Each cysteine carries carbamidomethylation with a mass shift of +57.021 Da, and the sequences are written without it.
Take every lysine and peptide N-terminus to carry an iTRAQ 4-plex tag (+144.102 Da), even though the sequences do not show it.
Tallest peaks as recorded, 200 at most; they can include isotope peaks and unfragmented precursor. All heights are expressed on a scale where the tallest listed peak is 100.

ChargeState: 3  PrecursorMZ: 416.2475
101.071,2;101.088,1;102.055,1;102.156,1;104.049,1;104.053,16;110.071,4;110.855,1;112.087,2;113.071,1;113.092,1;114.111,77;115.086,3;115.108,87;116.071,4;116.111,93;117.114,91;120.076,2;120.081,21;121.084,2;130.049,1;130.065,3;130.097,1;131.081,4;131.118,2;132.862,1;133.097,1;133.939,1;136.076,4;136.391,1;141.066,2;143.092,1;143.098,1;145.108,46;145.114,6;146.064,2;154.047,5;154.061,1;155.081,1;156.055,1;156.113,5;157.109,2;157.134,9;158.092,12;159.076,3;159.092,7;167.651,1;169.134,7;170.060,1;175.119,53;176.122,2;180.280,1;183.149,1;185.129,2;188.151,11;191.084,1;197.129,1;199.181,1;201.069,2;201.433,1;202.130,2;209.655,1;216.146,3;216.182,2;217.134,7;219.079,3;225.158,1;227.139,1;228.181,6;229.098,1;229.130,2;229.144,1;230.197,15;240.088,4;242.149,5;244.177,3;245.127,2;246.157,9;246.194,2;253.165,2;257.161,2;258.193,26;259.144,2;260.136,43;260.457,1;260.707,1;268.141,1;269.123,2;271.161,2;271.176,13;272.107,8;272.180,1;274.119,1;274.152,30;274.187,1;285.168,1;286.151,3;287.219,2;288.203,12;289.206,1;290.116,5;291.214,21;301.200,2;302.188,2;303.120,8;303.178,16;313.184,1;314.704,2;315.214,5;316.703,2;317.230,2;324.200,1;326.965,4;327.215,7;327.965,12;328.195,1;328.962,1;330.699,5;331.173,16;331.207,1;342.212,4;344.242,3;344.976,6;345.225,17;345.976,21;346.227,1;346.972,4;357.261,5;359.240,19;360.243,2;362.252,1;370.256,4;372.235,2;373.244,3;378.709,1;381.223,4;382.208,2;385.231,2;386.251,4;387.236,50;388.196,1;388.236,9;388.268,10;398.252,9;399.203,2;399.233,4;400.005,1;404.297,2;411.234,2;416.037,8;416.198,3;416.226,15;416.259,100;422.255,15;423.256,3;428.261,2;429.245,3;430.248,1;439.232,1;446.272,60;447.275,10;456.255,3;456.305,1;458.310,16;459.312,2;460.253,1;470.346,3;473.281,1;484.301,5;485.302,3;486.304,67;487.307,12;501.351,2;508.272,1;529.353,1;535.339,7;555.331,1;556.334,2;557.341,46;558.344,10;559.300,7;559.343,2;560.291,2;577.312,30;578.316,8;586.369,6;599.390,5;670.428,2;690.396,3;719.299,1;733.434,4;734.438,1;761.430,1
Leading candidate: ELVALMSAIR
ID confidence: high
Modified residues: only the fixed ones
Chemical formula: C52[13C]3H99N14[15N]O15S
Calculated mass: 1245.7237 Da
Mass error: -2.4 ppm
Bonds covered: 9 of 9
Protein's organism: Mus musculus
Ions assigned: 102.06 Imm-E; 104.05 Imm-M; 112.09 Imm-R-NH3; 114.11 reporter; 115.11 reporter; 116.11 reporter; 117.11 reporter; 131.08 internal SA-CO; 141.07 internal SA-H2O; 145.11 intact tag; 157.11 y1-H2O; 157.13 internal AL-CO; 158.09 y1-NH3; 159.08 internal SA; 175.12 y1; 176.12 y1 13C; 185.13 internal AL; 191.08 internal MS-CO; 201.07 internal MS-H2O; 219.08 internal MS; 246.16 a1; 271.18 y2-NH3; 272.11 internal MSA-H2O; 272.18 y2-NH3 13C; 274.15 b1; 288.20 y2; 289.21 y2 13C; 290.12 internal MSA; 342.21 y3-NH3; 359.24 y3; 360.24 y3 13C; 381.22 y7²⁺; 387.24 b2; 388.24 b2 13C; 428.26 y4-H2O; 429.25 y4-NH3; 430.25 y4-NH3 13C; 446.27 y4; 447.28 y4 13C; 458.31 a3; 459.31 a3 13C; 486.30 b3; 487.31 b3 13C; 557.34 b4; 558.34 b4 13C; 559.30 y5-H2O; 559.34 b4 13C2; 560.29 y5-NH3; 577.31 y5; 578.32 y5 13C; 670.43 b5; 690.40 y6; 761.43 y7

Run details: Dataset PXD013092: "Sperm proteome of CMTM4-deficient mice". The material is from Mus musculus. Conditions of this sample: material: sperm; itraq mix: Cmtm4 knockout and wild type. Enzyme used for proteolysis: trypsin. Tandem mass spectra were obtained on Q Exactive.